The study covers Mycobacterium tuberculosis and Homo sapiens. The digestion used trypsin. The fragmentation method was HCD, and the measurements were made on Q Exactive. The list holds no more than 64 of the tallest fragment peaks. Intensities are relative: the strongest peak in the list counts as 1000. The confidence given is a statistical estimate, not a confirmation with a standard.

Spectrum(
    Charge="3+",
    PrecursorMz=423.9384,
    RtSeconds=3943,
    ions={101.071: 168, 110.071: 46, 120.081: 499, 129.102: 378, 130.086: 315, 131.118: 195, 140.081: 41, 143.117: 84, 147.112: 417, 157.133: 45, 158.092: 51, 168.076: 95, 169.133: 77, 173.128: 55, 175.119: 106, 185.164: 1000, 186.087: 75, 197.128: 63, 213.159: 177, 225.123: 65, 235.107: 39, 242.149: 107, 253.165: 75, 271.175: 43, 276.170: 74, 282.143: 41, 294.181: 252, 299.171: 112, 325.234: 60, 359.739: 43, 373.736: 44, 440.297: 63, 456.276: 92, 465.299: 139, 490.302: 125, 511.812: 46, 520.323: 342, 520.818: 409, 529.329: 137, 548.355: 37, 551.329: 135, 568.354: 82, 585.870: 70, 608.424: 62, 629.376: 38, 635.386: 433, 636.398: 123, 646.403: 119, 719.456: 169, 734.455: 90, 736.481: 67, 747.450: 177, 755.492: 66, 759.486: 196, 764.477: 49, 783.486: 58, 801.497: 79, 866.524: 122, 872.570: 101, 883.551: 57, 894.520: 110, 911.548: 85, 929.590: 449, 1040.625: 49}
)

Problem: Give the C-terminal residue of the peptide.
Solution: Lysine, i.e. K.

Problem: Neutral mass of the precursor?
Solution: 1268.793 Da, obtained as 3 × (m/z − 1.00728).

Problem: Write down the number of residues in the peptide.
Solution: Residue count: 11.

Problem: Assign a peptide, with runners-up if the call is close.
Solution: VLQGLLRPVFK
Certainty: secure

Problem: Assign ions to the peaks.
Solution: 101.071 immonium Q; 120.081 immonium F; 129.102 y_1-H2O; 130.086 y_1-NH3; 147.112 y_1; 158.092 int. QG-CO; 185.164 a_2; 186.087 int. QG; 197.128 y_3++; 213.159 b_2; 242.149 int. LQ; 276.170 y_2-H2O; 294.181 y_2; 299.171 int. LQG; 440.297 int. GLLR; 465.299 y_8++; 490.302 y_4; 520.818 y_9-NH3++; 529.329 y_9++; 585.870 y_10++; 629.376 y_5-NH3; 646.403 y_5; 759.486 y_6; 872.570 y_7; 929.590 y_8; 1040.625 y_9-NH3

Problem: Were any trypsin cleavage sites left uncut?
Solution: Missed sites: 0.

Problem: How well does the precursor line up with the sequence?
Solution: Compared with the calculated m/z (423.9396), the error amounts to -2.8 ppm.